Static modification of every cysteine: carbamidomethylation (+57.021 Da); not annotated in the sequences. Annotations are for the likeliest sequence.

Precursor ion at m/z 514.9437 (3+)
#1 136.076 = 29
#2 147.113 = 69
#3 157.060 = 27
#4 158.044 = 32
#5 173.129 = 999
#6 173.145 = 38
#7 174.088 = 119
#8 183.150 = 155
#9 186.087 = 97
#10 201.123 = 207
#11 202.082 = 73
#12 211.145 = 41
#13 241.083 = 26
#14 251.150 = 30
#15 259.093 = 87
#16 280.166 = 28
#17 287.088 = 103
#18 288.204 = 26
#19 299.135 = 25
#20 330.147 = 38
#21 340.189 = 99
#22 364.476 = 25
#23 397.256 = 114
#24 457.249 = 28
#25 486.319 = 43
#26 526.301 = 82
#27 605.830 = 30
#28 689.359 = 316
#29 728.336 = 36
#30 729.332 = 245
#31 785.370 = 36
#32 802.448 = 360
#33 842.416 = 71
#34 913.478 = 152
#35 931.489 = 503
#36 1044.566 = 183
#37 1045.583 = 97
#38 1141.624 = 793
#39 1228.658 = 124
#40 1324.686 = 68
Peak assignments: 136.08 -> Y immonium | 147.11 -> y1 | 173.13 -> a2 | 174.09 -> internal-NS-CO | 183.15 -> internal-PL-CO | 201.12 -> b2 | 202.08 -> internal-NS | 211.15 -> internal-PL | 251.15 -> internal-HL | 299.14 -> internal-NSP | 340.19 -> internal-PLE | 397.26 -> y3 | 526.30 -> y4 | 605.83 -> y10-H2O(2+) | 689.36 -> y5 | 802.45 -> y6 | 913.48 -> y7-H2O | 931.49 -> y7 | 1044.57 -> y8 | 1141.62 -> y9 | 1228.66 -> y10 | 1324.69 -> y11-H2O
Best match: SLNSPLELYEHLK (0.99)
Precursor mass error: +0.2 ppm
Cleavages seen: 10 of 12
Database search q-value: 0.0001
Species: Trichoplusia ni
Precursor neutral mass: 1541.809 Da

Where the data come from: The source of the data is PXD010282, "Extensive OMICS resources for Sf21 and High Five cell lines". Species in the dataset: Spodoptera frugiperda and Trichoplusia ni. Sample conditions: strain: High Five; material: cells; extract: tryptic peptides, high pH reversed-phase prefractionated; method: MaxQuant Andromeda peak list, HCD FTMS. Digested with trypsin. Charge deconvolution was applied to those fragments whose charge was readable.